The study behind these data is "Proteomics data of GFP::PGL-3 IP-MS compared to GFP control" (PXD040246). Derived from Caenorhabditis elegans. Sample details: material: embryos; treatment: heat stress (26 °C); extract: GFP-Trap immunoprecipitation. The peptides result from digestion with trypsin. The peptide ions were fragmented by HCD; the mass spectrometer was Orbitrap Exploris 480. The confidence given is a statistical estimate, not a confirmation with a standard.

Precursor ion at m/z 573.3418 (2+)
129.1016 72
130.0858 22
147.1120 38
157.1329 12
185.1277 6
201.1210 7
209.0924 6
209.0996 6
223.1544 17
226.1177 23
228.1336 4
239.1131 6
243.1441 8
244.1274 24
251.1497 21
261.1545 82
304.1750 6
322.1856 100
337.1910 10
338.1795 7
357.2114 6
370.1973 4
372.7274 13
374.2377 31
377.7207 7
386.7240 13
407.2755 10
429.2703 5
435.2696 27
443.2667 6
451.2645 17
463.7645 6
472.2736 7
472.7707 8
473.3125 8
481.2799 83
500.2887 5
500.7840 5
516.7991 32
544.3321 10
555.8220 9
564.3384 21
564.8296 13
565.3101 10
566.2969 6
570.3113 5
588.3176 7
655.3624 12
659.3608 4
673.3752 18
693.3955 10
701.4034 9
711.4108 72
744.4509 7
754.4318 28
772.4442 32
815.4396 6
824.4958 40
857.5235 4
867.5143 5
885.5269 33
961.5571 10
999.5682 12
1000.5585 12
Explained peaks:
147.1120 → y1 +K
261.1545 → y2 +N
374.2377 → y3 +I
711.4108 → y6 +HTV
824.4958 → y7 +I
961.5571 → y8 +H
481.2799 → y8++
516.7991 → y9++ +A
185.1277 → b2 +LA
322.1856 → b3 +H
435.2696 → b4 +I
673.3752 → b6 +HT
337.1910 → b6++
772.4442 → b7 +V
386.7240 → b7++
885.5269 → b8 +I
443.2667 → b8++
999.5682 → b9 +N
500.2887 → b9++
129.1016 → y1-H2O
130.0858 → y1-NH3
243.1441 → y2-H2O
244.1274 → y2-NH3
357.2114 → y3-NH3
693.3955 → y6-H2O
472.2736 → y8-H2O++
472.7707 → y8-NH3++
304.1750 → b3-H2O
655.3624 → b6-H2O
754.4318 → b7-H2O
377.7207 → b7-H2O++
867.5143 → b8-H2O
157.1329 → a2
407.2755 → a4
744.4509 → a7
564.3384 → p-H2O++
564.8296 → p-NH3++
201.1210 → TV internal
223.1544 → HI-CO internal
228.1336 → IN internal
239.1131 → HT internal
251.1497 → HI internal
338.1795 → HTV internal
451.2645 → IHTV internal
Rank 1: LAHIHTVINK
Match confidence: 99%
Modifications: none; Monoisotopic mass: 1144.6717 Da; Matched intensity: 87%; Source protein: Stress-induced protein 1 (sip-1, Q20363)